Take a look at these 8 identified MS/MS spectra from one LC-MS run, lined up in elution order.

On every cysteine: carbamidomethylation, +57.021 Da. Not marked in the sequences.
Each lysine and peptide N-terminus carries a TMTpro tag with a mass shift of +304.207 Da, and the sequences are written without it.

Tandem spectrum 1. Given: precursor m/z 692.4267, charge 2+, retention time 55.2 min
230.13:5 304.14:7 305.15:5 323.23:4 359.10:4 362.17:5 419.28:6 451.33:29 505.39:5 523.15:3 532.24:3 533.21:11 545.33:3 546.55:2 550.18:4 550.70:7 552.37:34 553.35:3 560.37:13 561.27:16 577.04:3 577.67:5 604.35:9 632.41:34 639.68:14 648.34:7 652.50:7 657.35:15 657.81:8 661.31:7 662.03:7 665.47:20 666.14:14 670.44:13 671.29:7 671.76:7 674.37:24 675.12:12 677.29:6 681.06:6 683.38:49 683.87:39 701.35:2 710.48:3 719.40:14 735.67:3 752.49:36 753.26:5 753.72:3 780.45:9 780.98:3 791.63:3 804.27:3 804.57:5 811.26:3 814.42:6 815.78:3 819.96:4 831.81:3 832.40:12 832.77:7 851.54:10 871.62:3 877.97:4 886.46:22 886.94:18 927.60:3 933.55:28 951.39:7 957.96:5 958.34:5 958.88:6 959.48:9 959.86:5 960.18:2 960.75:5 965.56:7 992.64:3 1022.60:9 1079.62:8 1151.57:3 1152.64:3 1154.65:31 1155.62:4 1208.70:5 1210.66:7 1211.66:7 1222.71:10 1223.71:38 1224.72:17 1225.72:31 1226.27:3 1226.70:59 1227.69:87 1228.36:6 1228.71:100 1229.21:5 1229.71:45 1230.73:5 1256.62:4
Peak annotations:
| m/z | ion |
|---|---|
| 451.33 | y1+ |
| 552.37 | y2+ |
| 665.47 | y3+ |
| 752.49 | y4+ |
| 851.54 | y5+ |
| 965.56 | y6+ |
| 1022.60 | y7+ |
| 362.17 | b1+ |
| 419.28 | b2+ |
| 533.21 | b3+ |
| 632.41 | b4+ |
| 719.40 | b5+ |
| 832.40 | b6+ |
| 933.55 | b7+ |
| 701.35 | b5-H2O+ |
| 814.42 | b6-H2O+ |
| 505.39 | a3+ |
| 604.35 | a4+ |
| 683.38 | precursor-H2O++ |
| 553.35 | y2+ isotope |
Best match: GGNVSLTK (99%)
Order not fixed by the main ion series: none

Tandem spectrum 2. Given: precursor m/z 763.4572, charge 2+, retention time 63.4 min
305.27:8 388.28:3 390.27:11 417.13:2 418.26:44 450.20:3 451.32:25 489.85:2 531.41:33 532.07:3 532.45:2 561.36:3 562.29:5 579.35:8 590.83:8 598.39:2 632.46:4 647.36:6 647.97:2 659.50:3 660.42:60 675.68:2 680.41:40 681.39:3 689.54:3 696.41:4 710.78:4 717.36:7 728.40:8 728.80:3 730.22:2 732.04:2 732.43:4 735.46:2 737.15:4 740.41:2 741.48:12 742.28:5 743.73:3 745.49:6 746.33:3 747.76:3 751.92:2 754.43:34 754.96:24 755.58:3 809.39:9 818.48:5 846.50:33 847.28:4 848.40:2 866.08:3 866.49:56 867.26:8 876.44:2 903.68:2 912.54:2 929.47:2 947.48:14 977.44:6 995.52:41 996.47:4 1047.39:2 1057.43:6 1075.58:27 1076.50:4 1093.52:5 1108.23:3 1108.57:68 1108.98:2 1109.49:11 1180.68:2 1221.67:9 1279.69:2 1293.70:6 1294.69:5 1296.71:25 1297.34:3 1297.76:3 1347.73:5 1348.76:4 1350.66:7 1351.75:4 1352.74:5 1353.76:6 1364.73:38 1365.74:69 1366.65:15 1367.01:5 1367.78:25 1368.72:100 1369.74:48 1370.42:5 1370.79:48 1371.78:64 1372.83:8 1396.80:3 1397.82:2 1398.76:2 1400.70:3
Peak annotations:
| m/z | ion |
|---|---|
| 451.32 | y1+ |
| 579.35 | y2+ |
| 680.41 | y3+ |
| 809.39 | y4+ |
| 866.49 | y5+ |
| 995.52 | y6+ |
| 1108.57 | y7+ |
| 418.26 | b1+ |
| 531.41 | b2+ |
| 660.42 | b3+ |
| 717.36 | b4+ |
| 846.50 | b5+ |
| 947.48 | b6+ |
| 1075.58 | b7+ |
| 561.36 | y2-H2O+ |
| 562.29 | y2-NH3+ |
| 977.44 | y6-H2O+ |
| 929.47 | b6-H2O+ |
| 390.27 | a1+ |
| 632.46 | a3+ |
| 818.48 | a5+ |
| 754.43 | precursor-H2O++ |
| 681.39 | y3+ isotope |
| 996.47 | y6+ isotope |
| 1076.50 | b7+ isotope |
Best match: LLEGETQK (99%)
Organism: Streptomyces formicae
Order not fixed by the main ion series: none

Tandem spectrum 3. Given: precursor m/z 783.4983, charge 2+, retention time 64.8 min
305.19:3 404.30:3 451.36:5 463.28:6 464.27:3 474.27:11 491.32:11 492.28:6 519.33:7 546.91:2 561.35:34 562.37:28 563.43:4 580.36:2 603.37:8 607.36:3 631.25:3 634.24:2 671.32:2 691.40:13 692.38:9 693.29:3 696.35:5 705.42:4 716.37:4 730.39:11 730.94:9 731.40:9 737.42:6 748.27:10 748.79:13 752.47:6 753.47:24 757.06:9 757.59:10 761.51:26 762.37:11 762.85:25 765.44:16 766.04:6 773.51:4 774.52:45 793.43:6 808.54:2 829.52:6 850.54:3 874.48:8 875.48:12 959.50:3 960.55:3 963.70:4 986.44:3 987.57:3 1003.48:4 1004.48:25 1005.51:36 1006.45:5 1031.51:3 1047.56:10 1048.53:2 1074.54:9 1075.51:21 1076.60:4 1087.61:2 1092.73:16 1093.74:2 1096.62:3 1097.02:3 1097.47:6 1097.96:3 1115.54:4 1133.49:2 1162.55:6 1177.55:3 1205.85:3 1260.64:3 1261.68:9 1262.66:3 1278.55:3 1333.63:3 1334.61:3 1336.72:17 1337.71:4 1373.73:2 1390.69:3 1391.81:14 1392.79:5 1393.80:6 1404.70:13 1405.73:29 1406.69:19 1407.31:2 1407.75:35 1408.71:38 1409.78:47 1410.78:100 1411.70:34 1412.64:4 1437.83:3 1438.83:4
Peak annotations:
| m/z | ion |
|---|---|
| 474.27 | y4+ |
| 603.37 | y5+ |
| 716.37 | y6+ |
| 829.52 | y7+ |
| 737.42 | b1+ |
| 850.54 | b2+ |
| 963.70 | b3+ |
| 1092.73 | b4+ |
| 1205.85 | b5+ |
| 1391.81 | b7+ |
| 1373.73 | b7-H2O+ |
| 774.52 | precursor-H2O++ |
| 1093.74 | b4+ isotope |
| 1392.79 | b7+ isotope |
Best match: KLIEIGER (90%)
Organism: Streptomyces formicae
Order not fixed by the main ion series: G6-E7

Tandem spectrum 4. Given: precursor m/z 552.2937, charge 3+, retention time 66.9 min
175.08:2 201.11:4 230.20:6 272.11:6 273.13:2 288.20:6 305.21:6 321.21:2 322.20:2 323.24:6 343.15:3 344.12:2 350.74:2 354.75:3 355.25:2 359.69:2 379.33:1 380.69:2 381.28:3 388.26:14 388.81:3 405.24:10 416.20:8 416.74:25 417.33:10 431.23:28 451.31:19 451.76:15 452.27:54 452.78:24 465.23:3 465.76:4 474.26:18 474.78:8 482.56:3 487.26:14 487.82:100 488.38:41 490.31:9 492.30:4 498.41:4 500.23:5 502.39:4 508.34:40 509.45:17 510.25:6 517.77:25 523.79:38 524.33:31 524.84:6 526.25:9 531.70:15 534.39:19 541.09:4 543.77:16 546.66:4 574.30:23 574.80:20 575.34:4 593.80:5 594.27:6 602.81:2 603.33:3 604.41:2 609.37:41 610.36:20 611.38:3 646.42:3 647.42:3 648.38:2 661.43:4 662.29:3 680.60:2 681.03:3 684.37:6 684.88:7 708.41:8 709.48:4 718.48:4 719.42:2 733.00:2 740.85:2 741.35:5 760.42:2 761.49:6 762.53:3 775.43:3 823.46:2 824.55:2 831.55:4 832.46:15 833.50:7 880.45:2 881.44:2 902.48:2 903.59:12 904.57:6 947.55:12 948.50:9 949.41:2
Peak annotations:
| m/z | ion |
|---|---|
| 288.20 | y2+ |
| 451.31 | y3+ |
| 508.34 | y4+ |
| 609.37 | y5+ |
| 708.41 | y6+ |
| 823.46 | y7+ |
| 880.45 | y8+ |
| 526.25 | y11++ |
| 661.43 | b4+ |
| 718.48 | b5+ |
| 775.43 | b6+ |
| 388.26 | b6++ |
| 832.46 | b7+ |
| 416.74 | b7++ |
| 947.55 | b8+ |
| 474.26 | b8++ |
| 523.79 | b9++ |
| 574.30 | b10++ |
| 490.31 | y4-H2O+ |
| 509.45 | y4+ isotope |
| 610.36 | y5+ isotope |
| 709.48 | y6+ isotope |
| 719.42 | b5+ isotope |
| 833.50 | b7+ isotope |
| 948.50 | b8+ isotope |
Best match: LEGGGGGDVTGYLR (99%)
Organism: Streptomyces formicae
Order not fixed by the main ion series: L1-G3, L13-R14

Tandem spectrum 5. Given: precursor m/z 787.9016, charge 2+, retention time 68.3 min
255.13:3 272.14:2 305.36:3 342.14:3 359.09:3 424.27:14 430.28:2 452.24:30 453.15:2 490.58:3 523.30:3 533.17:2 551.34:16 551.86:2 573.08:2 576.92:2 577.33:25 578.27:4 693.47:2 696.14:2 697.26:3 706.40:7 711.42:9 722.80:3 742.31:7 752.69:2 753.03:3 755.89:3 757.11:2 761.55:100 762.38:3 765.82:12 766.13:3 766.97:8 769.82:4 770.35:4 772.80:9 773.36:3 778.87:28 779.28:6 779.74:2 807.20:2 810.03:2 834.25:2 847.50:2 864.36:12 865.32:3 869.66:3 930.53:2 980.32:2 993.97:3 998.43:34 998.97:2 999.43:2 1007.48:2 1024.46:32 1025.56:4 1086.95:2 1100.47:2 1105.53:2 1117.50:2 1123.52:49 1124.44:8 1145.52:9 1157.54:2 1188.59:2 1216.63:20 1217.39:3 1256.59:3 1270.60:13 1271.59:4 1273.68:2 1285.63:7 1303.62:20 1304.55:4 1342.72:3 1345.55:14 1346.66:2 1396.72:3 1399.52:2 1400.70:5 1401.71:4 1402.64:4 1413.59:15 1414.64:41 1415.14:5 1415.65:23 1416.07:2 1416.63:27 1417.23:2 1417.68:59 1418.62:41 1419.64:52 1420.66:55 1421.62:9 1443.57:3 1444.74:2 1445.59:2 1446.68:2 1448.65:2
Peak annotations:
| m/z | ion |
|---|---|
| 272.14 | y2+ |
| 359.09 | y3+ |
| 430.28 | y4+ |
| 577.33 | y5+ |
| 706.40 | y6+ |
| 864.36 | y8+ |
| 1024.46 | y9+ |
| 1123.52 | y10+ |
| 452.24 | b1+ |
| 551.34 | b2+ |
| 711.42 | b3+ |
| 998.43 | b6+ |
| 1145.52 | b7+ |
| 1216.63 | b8+ |
| 1303.62 | b9+ |
| 1400.70 | b10+ |
| 255.13 | y2-NH3+ |
| 342.14 | y3-NH3+ |
| 1007.48 | y9-NH3+ |
| 1105.53 | y10-H2O+ |
| 693.47 | b3-H2O+ |
| 1285.63 | b9-H2O+ |
| 424.27 | a1+ |
| 523.30 | a2+ |
| 778.87 | precursor-H2O++ |
| 453.15 | b1+ isotope |
| 578.27 | y5+ isotope |
| 865.32 | y8+ isotope |
| 1025.56 | y9+ isotope |
| 1124.44 | y10+ isotope |
| 1304.55 | b9+ isotope |
| 1401.71 | b10+ isotope |
Best match: FVCGTEFASPR (99%)
Organism: Streptomyces formicae
Order not fixed by the main ion series: G4-T5

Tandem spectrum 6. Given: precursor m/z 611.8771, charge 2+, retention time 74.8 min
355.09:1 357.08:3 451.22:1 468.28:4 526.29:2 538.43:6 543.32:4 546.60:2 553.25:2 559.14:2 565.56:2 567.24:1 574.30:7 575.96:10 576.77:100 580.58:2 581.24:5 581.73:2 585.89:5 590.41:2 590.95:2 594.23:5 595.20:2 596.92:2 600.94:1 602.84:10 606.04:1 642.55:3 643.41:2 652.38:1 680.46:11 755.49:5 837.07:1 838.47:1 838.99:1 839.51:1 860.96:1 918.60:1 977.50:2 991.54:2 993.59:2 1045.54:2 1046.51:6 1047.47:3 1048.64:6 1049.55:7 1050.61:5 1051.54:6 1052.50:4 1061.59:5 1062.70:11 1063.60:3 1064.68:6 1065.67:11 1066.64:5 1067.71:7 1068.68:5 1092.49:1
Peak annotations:
| m/z | ion |
|---|---|
| 543.32 | y5+ |
| 755.49 | y7+ |
| 468.28 | b1+ |
| 581.24 | b2+ |
| 680.46 | b3+ |
| 1048.64 | b7+ |
| 602.84 | precursor-H2O++ |
Best match: YLVPSLAR (90%)
Organism: Streptomyces formicae
Order not fixed by the main ion series: P4-A7

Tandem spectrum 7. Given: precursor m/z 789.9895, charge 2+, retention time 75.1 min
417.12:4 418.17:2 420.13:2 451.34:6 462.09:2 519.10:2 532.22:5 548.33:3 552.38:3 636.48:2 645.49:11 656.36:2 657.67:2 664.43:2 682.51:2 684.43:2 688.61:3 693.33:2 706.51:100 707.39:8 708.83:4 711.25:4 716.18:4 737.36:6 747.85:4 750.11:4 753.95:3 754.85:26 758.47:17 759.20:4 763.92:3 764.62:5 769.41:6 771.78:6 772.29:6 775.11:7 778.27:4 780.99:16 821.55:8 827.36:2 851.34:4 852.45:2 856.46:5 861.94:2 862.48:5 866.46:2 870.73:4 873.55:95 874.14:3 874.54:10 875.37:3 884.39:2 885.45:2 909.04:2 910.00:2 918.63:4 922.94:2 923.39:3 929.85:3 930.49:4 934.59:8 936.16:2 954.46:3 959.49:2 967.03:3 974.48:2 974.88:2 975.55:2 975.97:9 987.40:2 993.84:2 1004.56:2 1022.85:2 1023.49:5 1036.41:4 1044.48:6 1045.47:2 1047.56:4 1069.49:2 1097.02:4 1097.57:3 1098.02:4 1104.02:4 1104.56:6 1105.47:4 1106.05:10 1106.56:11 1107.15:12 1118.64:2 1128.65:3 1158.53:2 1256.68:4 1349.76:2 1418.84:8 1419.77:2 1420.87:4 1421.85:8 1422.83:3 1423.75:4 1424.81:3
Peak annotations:
| m/z | ion |
|---|---|
| 451.34 | y1+ |
| 552.38 | y2+ |
| 706.51 | y4+ |
| 821.55 | y5+ |
| 934.59 | y6+ |
| 645.49 | b4+ |
| 758.47 | b5+ |
| 873.55 | b6+ |
| 1128.65 | b9+ |
| 780.99 | precursor-H2O++ |
| 707.39 | y4+ isotope |
Best match: GGLLLDPGTK (99%)
Organism: Streptomyces formicae
Order not fixed by the main ion series: G1-L4, P7-G8

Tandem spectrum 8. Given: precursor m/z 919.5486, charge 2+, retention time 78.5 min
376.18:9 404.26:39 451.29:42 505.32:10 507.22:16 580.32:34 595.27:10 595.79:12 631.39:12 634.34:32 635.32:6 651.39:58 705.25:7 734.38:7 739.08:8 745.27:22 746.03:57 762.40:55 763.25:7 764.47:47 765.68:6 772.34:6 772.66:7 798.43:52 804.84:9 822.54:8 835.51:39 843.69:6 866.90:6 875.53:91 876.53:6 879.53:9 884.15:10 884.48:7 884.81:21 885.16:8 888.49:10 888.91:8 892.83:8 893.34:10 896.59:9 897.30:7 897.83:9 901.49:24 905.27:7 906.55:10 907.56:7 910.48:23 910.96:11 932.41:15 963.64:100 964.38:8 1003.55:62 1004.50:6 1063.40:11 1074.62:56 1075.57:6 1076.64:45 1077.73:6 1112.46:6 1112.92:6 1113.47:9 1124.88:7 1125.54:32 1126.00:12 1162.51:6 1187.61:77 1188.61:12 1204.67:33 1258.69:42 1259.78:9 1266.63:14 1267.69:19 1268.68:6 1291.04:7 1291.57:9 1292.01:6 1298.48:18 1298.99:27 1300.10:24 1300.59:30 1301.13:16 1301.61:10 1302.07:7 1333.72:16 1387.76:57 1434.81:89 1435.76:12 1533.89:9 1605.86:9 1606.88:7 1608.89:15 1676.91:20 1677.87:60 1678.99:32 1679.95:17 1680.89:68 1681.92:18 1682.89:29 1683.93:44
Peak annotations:
| m/z | ion |
|---|---|
| 451.29 | y1+ |
| 580.32 | y2+ |
| 651.39 | y3+ |
| 764.47 | y4+ |
| 835.51 | y5+ |
| 906.55 | y6+ |
| 963.64 | y7+ |
| 1076.64 | y8+ |
| 1204.67 | y9+ |
| 1333.72 | y10+ |
| 1434.81 | y11+ |
| 404.26 | b1+ |
| 505.32 | b2+ |
| 634.34 | b3+ |
| 762.40 | b4+ |
| 875.53 | b5+ |
| 932.41 | b6+ |
| 1003.55 | b7+ |
| 1074.62 | b8+ |
| 1187.61 | b9+ |
| 1258.69 | b10+ |
| 1387.76 | b11+ |
| 888.49 | y6-H2O+ |
| 376.18 | a1+ |
| 734.38 | a4+ |
| 910.48 | precursor-H2O++ |
| 635.32 | b3+ isotope |
| 763.25 | b4+ isotope |
| 876.53 | b5+ isotope |
| 907.56 | y6+ isotope |
| 1004.50 | b7+ isotope |
| 1075.57 | b8+ isotope |
| 1077.73 | y8+ isotope |
| 1188.61 | b9+ isotope |
| 1259.78 | b10+ isotope |
| 1435.76 | y11+ isotope |
Best match: VTEQIGAALAEK (99%)
Organism: Streptomyces formicae
Order not fixed by the main ion series: none

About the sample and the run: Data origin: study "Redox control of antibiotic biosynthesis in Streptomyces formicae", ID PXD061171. Organism of origin: Streptomyces formicae. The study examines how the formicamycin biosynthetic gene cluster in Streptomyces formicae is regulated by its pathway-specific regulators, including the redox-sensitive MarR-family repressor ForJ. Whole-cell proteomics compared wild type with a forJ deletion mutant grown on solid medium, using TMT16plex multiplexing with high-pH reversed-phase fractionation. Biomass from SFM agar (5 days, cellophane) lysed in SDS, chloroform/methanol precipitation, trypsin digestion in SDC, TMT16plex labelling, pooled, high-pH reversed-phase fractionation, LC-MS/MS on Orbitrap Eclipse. The sample: material: whole-cell biomass; medium: SFM agar; time: 5 days growth. The digesting enzyme was trypsin. Acquired on Orbitrap Eclipse with CID. Fragment m/z values are accurate only to about 0.5.